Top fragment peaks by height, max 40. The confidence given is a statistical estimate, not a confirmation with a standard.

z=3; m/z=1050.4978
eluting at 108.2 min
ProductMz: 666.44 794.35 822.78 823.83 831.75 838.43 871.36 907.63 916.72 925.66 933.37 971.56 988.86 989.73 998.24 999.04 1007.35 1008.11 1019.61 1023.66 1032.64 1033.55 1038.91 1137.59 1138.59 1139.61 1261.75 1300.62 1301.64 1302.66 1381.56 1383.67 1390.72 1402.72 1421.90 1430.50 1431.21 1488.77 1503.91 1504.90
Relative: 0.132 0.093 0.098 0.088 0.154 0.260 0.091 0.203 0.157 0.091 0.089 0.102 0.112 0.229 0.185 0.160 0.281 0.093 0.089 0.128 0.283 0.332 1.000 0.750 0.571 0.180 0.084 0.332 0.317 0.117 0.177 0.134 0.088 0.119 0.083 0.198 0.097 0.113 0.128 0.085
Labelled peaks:
| m/z | ion |
|---|---|
| 666.44 | y6+ |
| 838.43 | y8+ |
| 1137.59 | y11+ |
| 1300.62 | y12+ |
| 1488.77 | y14+ |
| 1261.75 | b11+ |
| 1390.72 | b12+ |
| 1503.91 | b13+ |
| 831.75 | b15++ |
| 925.66 | b17++ |
| 1430.50 | b26++ |
| 1032.64 | y10-H2O+ |
| 1033.55 | y10-NH3+ |
| 1383.67 | y13-H2O+ |
| 916.72 | b17-H2O++ |
| 998.24 | b18-H2O++ |
| 871.36 | b8+ or y17-H2O++ |
| 1138.59 | y11+ isotope |
| 1301.64 | y12+ isotope |
| 1504.90 | b13+ isotope |
Peptide: IEGNDIKTDQFEITGSTYSPDGDLYVGSK
Certainty: highly likely
Runners-up: none close
Modified residues: none; Error: -0.3 ppm; Explained intensity: 56%; Cleavages seen: 9 of 28; Order not fixed by the main ion series: I1-F11, T14-G15, S16-T17, S19-D21, G22-D23, L24-V26, G27-K29

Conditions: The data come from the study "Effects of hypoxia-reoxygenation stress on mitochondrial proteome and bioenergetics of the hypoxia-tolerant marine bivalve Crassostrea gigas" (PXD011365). Species: Magallana gigas. Experimental condition: material: gill mitochondria; extract: phosphoprotein-enriched mitochondrial proteins. Proteins were cut into peptides with trypsin. Precursor fragmentation: CID. Fragment m/z values are accurate only to about 0.5.